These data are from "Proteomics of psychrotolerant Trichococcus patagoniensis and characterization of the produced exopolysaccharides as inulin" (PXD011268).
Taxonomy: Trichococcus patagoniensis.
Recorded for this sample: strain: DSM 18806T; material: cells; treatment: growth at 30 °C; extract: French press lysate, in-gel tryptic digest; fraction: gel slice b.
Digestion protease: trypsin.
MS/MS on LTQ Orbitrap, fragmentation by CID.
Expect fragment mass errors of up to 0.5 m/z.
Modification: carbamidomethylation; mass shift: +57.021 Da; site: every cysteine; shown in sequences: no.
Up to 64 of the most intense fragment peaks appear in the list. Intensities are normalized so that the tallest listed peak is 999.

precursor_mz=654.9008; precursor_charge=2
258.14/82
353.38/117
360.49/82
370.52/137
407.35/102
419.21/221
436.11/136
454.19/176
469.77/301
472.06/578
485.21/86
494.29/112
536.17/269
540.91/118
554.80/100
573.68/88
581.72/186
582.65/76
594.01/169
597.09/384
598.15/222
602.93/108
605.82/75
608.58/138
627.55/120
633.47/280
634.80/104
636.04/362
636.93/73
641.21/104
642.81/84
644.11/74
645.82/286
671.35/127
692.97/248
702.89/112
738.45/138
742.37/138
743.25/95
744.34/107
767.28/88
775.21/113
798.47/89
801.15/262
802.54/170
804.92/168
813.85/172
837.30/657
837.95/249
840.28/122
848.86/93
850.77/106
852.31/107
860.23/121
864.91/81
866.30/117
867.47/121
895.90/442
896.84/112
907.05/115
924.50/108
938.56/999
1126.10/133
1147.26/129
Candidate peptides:
1. SLGITPIIEPIR	99%
PTMs: none; Elemental formula: C60H105N15O17; Cleavages seen: 5 of 11; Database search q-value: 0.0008; Source protein: Peptidase T (pepT, A0A2T5ILM0); Protein positions: 345-356; Precursor neutral mass: 1307.787 Da
Interpreted peaks:
258.14/82 = b3
353.38/117 = none
360.49/82 = none
370.52/137 = none
407.35/102 = none
419.21/221 = y7^2
436.11/136 = none
454.19/176 = b5-18
469.77/301 = y8^2
472.06/578 = b5
485.21/86 = none
494.29/112 = none
536.17/269 = none
540.91/118 = none
554.80/100 = y10^2
573.68/88 = none
581.72/186 = none
582.65/76 = none
594.01/169 = none
597.09/384 = none
598.15/222 = none
602.93/108 = none
605.82/75 = none
608.58/138 = none
627.55/120 = none
633.47/280 = none
634.80/104 = none
636.04/362 = none
636.93/73 = none
641.21/104 = none
642.81/84 = none
644.11/74 = none
645.82/286 = p-18^2
671.35/127 = none
692.97/248 = none
702.89/112 = none
738.45/138 = none
742.37/138 = none
743.25/95 = none
744.34/107 = none
767.28/88 = none
775.21/113 = none
798.47/89 = none
801.15/262 = none
802.54/170 = none
804.92/168 = none
813.85/172 = none
837.30/657 = y7
837.95/249 = none
840.28/122 = none
848.86/93 = none
850.77/106 = none
852.31/107 = none
860.23/121 = none
864.91/81 = none
866.30/117 = none
867.47/121 = none
895.90/442 = none
896.84/112 = none
907.05/115 = none
924.50/108 = b9
938.56/999 = y8
1126.10/133 = none
1147.26/129 = none